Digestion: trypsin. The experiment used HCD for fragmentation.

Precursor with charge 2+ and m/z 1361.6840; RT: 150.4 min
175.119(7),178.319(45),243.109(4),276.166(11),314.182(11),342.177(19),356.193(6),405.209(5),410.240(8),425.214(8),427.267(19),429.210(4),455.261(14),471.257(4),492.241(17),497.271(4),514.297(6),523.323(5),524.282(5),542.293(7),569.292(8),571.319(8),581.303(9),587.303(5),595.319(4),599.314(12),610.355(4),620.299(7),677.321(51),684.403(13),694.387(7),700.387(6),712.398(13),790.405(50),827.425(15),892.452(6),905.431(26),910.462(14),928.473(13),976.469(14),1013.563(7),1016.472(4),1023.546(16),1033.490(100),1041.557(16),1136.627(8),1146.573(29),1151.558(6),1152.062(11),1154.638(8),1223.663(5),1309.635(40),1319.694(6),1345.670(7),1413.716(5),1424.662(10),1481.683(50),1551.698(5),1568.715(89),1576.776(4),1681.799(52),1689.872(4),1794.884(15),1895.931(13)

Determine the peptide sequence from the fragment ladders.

With m/z 1361.6840 and charge 2+, the precursor has a neutral mass of 2721.353 Da.

y ladder (C-terminus first), start = water + proton (19.018):
y1 175.119: +156.101 = R
y2 276.166: +101.047 = T
y3 405.209: +129.043 = E
y4 492.241: +87.032 = S
y5 620.299: +128.058 = Q
y6 677.321: +57.022 = G
y7 790.405: +113.084 = L/I
y8 905.431: +115.026 = D
y9 976.469: +71.038 = A
y10 1033.490: +57.021 = G
y11 1146.573: +113.083 = L/I
y12 1309.635: +163.062 = Y
y13 1424.662: +115.027 = D
y14 1481.683: +57.021 = G
y15 1568.715: +87.032 = S
y16 1681.799: +113.084 = L/I
y17 1794.884: +113.085 = L/I
y18 1895.931: +101.047 = T
The last y ion falls 826.43 short of MH+, which corresponds to an unresolved gap

With a proton (1.007) as the starting point, the b ladder from the N-terminus reads:
b? 356.193: +355.186 = an unresolved gap
b? 455.261: +99.068 = V
b? 542.293: +87.032 = S
b? 599.314: +57.021 = G
b? 712.398: +113.084 = L/I
b? 827.425: +115.027 = D
b? 928.473: +101.048 = T
b? 1041.557: +113.084 = L/I
b? 1154.638: +113.081 = L/I
b? 1413.716: +259.078 = an unresolved gap
b? 1576.776: +163.060 = Y
b? 1689.872: +113.096 = L/I

So far the sequence reads (355.186 Da)VSGLDTLLSGDYLGADLGQSETR, with masses in place of the unread parts. Leu and Ile weigh the same, so both are written L.

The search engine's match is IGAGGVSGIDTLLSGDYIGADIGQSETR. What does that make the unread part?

IGAGG weighs 355.186, for the gap of 355.186.
Total: 2721.346 Da calculated, 2721.353 Da from the precursor.

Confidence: 0.99
What each peak is: 175.119 y1, 243.109 int(GAGG), 276.166 y2, 356.193 b5, 405.209 y3, 427.267 a6, 455.261 b6, 492.241 y4, 514.297 a7, 524.282 b7-H2O, 542.293 b7, 571.319 a8, 581.303 b8-H2O, 599.314 b8, 620.299 y5, 677.321 y6, 684.403 a9, 694.387 b9-H2O, 712.398 b9, 790.405 y7, 827.425 b10, 905.431 y8, 910.462 b11-H2O, 928.473 b11, 976.469 y9, 1013.563 a12, 1016.472 y10-NH3, 1023.546 b12-H2O, 1033.490 y10, 1041.557 b12, 1136.627 b13-H2O, 1146.573 y11, 1154.638 b13, 1223.663 b14-H2O, 1309.635 y12, 1413.716 b16, 1424.662 y13, 1481.683 y14, 1551.698 y15-NH3, 1568.715 y15, 1576.776 b17, 1681.799 y16, 1689.872 b18, 1794.884 y17, 1895.931 y18